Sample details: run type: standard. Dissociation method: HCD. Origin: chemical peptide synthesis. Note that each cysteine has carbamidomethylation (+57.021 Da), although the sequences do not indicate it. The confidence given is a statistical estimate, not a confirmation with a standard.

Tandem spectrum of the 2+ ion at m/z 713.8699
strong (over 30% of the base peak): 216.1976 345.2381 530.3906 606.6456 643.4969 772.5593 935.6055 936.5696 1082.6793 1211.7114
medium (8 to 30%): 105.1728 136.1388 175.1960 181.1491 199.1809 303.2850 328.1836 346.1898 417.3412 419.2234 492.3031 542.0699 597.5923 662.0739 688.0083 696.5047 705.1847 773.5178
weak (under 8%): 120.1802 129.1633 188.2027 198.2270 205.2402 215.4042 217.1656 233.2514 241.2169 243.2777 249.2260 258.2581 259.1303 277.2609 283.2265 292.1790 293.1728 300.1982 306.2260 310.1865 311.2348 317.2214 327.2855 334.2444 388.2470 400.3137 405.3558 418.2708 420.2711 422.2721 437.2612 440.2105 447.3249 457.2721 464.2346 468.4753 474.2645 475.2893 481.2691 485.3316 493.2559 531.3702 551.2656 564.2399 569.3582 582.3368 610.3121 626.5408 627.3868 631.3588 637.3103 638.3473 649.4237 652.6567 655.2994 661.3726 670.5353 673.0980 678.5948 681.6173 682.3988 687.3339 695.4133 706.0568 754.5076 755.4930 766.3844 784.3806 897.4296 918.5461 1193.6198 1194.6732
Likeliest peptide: SQEFYELLNKR, low
Measured neutral mass: 1425.725 Da
Identified fragments:
y9-H2O: 1193.62